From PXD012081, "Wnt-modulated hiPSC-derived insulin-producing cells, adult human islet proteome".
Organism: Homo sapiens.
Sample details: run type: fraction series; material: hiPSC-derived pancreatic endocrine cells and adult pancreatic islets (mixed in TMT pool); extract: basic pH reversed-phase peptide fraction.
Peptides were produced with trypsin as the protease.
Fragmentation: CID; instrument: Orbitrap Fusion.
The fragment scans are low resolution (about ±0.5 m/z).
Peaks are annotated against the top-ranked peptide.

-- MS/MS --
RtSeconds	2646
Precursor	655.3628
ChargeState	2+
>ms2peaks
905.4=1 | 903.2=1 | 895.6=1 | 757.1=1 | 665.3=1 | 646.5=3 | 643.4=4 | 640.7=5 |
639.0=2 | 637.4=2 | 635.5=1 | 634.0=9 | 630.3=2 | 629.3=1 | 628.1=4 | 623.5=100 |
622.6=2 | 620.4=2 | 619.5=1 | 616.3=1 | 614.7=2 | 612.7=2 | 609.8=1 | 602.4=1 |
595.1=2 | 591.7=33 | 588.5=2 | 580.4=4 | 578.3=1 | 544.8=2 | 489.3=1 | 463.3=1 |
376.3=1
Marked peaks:
mz,ion
634.0,y5
646.5,precursor-H2O^2
Possible sequences:
1. [TMT6plex]-M[Oxidation]SVLNM[Oxidation]VVR (0.60)